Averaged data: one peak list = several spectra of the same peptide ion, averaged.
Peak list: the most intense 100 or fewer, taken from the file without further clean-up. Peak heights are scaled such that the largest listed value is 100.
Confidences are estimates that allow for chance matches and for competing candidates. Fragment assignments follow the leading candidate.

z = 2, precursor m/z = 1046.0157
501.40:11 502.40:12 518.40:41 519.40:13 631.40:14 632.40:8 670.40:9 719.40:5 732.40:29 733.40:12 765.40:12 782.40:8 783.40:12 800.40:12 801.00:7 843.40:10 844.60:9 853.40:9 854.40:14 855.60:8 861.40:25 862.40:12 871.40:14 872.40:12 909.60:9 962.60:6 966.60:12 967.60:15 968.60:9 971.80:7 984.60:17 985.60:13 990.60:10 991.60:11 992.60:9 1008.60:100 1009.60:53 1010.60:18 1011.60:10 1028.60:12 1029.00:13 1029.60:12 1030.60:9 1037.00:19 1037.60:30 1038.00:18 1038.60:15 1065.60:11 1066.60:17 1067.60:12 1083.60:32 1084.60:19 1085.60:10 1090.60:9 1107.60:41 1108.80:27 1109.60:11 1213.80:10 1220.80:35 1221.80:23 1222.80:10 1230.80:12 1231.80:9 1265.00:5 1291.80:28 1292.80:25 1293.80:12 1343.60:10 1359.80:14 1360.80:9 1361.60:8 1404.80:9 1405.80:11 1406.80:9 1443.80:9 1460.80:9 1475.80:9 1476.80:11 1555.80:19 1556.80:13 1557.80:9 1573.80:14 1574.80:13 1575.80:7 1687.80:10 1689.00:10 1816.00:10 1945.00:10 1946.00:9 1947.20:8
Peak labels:
* 518.40 = y4
* 631.40 = y5
* 732.40 = y6
* 861.40 = y7
* 1008.60 = y8
* 1107.60 = y9
* 1220.80 = y10
* 1291.80 = y11
* 1404.80 = y12
* 1475.80 = y13
* 800.40 = b8
* 871.40 = b9
* 984.60 = b10
* 1083.60 = b11
* 1230.80 = b12
* 1359.80 = b13
* 1460.80 = b14
* 1573.80 = b15
* 1687.80 = b16
* 1816.00 = b17
* 1945.00 = b18
* 990.60 = y8-H2O
* 991.60 = y8-NH3
* 1090.60 = y9-NH3
* 670.40 = b7-NH3
* 782.40 = b8-H2O
* 783.40 = b8-NH3
* 853.40 = b9-H2O
* 854.40 = b9-NH3
* 966.60 = b10-H2O
* 967.60 = b10-NH3
* 1065.60 = b11-H2O
* 1066.60 = b11-NH3
* 1443.80 = b14-NH3
* 1555.80 = b15-H2O
* 501.40 = b5 or y4-NH3
* 843.40 = y7-H2O or a9
* 1037.00 = precursor-H2O²⁺
* 519.40 = y4 M+1
* 733.40 = y6 M+1
* 855.60 = b9-NH3 M+1
* 862.40 = y7 M+1
* 968.60 = b10-NH3 M+1
* 985.60 = b10 M+1
* 992.60 = y8-NH3 M+1
* 1009.60 = y8 M+1
* 1067.60 = b11-NH3 M+1
* 1084.60 = b11 M+1
* 1221.80 = y10 M+1
* 1231.80 = b12 M+1
* 1292.80 = y11 M+1
* 1360.80 = b13 M+1
* 1574.80 = b15 M+1
* 1689.00 = b16 M+1
* 1946.00 = b18 M+1
Interpretation: AEDNADALALVFETLNQEK (prob. 99%)
Intensity explained: 71%

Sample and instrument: The sample analysed here came from Danio rerio. Ions fragmented via CID. The fragment scans are low resolution (about ±0.5 m/z).